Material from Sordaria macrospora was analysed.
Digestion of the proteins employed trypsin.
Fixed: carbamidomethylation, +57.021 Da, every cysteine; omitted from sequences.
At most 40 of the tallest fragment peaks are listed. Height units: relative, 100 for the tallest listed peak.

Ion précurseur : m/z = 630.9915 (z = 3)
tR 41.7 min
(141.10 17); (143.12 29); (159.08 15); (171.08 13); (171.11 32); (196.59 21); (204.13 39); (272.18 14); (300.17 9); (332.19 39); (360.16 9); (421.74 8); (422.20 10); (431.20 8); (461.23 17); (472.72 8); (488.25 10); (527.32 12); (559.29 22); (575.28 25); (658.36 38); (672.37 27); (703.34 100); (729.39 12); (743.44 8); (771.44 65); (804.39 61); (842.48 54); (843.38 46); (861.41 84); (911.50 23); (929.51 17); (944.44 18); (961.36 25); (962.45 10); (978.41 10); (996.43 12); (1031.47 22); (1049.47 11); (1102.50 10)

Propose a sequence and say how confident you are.
* VALKDMLASTGTAGNEGAGK [almost certain]

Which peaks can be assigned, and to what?
ion	m/z
a(2)	143.12
internal AS	159.08
b(2)	171.11
y(2)	204.13
y(4)	332.19
internal DML	360.16
b(8)^2	421.74
y(10)-18^2	422.20
y(10)^2	431.20
y(5)	461.23
y(11)-18^2	472.72
internal LKDM	488.25
b(5)	527.32
y(6)	575.28
b(6)	658.36
y(8)	703.34
b(7)	771.44
y(9)	804.39
b(8)	842.48
y(10)-18	843.38
y(10)	861.41
b(9)-18	911.50
b(9)	929.51
y(11)-18	944.44
y(11)	962.45
y(12)-18	1031.47
y(12)	1049.47
y(13)-18	1102.50

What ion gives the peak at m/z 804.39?
Ion y(9) is the peak at m/z 804.39: the last 9 residues (TAGNEGAGK), charge 1+.

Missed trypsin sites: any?
1 left uncut: after K4.